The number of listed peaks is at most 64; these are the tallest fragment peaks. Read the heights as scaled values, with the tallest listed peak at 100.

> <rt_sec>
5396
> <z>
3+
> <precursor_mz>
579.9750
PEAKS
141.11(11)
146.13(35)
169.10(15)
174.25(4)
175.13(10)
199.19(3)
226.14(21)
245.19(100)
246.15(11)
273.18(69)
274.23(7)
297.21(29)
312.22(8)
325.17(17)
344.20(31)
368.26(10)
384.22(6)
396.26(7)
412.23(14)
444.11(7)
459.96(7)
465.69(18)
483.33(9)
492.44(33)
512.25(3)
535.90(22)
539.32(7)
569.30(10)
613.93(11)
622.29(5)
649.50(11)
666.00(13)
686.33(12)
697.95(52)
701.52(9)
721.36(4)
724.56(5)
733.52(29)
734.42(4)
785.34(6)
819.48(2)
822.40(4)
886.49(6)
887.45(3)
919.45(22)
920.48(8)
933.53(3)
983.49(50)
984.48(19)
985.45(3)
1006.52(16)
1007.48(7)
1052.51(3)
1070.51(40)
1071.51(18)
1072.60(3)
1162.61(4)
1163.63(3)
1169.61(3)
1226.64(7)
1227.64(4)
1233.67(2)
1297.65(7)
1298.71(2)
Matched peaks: 175.13 = y1; 245.19 = a2; 273.18 = b2; 312.22 = y2; 344.20 = b3; 465.69 = y13(3+); 483.33 = y8-H2O(2+) or y14-H2O(3+); 492.44 = y8(2+); 512.25 = b5; 535.90 = y9(2+); 539.32 = y4; 569.30 = b6; 613.93 = y11(2+); 649.50 = y12(2+); 686.33 = y5; 697.95 = y13(2+); 724.56 = y14-H2O(2+); 733.52 = y14(2+); 785.34 = y6; 886.49 = y7; 887.45 = y7 iso1; 983.49 = y8; 984.48 = y8 iso1; 1070.51 = y9; 1071.51 = y9 iso1; 1169.61 = y10; 1226.64 = y11; 1227.64 = y11 iso1; 1297.65 = y12; 1298.71 = y12 iso1
Leading candidate: (+26.02)-VFAPAGVSPTVM(+15.99)NLHR
Confidence in the match: 0.80
Observed mass: 1736.903 Da

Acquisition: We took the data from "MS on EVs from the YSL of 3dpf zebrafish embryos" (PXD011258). The origin of the sample is Danio rerio. The sample: material: extracellular vesicles. Proteolysis was carried out with trypsin. Fragmentation was carried out by HCD, with LTQ Orbitrap as the instrument. Fragments were measured at unit resolution, so match them within 0.5 m/z.